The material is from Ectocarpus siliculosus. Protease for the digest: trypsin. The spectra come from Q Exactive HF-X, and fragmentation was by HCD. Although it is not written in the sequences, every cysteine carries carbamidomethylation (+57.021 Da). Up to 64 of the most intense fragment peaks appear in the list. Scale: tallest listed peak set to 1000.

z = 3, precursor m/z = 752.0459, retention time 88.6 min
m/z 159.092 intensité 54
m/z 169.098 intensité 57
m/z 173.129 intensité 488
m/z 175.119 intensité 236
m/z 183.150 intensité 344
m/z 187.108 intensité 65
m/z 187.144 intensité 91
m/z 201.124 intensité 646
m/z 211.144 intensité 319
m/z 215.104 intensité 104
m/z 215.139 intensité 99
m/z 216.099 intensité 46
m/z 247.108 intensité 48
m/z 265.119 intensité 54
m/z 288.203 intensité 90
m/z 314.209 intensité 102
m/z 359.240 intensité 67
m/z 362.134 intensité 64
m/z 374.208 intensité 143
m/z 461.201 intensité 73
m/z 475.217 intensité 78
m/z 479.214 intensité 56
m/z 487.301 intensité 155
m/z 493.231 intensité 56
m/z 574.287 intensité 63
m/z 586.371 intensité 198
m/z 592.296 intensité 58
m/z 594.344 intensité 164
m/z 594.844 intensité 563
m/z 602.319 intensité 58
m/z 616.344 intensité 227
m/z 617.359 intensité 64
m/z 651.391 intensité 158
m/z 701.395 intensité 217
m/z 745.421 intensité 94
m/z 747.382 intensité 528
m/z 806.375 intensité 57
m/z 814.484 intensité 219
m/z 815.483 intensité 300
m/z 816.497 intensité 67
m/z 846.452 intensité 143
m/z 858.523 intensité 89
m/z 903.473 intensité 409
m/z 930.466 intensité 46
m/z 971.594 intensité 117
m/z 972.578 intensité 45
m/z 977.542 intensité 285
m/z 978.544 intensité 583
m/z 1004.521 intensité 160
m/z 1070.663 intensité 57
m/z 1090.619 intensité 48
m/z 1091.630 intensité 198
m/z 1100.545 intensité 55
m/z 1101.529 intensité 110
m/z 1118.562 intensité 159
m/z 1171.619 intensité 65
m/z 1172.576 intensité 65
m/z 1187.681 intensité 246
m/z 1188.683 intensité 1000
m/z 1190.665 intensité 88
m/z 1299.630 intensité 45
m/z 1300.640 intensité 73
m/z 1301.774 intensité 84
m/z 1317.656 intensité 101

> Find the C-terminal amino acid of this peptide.
Arginine, R.

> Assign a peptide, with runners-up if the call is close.
VDYTLMTIGAANTGVMEQALR, 99%

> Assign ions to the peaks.
175.119: y1, 187.108: a2, 215.104: b2, 288.203: y2, 359.240: y3, 461.201: b4-18, 479.214: b4, 487.301: y4, 493.231: int. DYTL, 574.287: b5-18, 592.296: b5, 616.344: y5, 747.382: y6, 806.375: b7-18, 846.452: y7, 903.473: y8, 930.466: y18-17^2, 1004.521: y9, 1100.545: y10-18, 1101.529: y10-17, 1118.562: y10, 1172.576: y11-17, 1300.640: y13-17, 1317.656: y13

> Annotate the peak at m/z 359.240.
The ion observed at m/z 359.240 is y3. It represents the last 3 residues (ALR), charge 1+.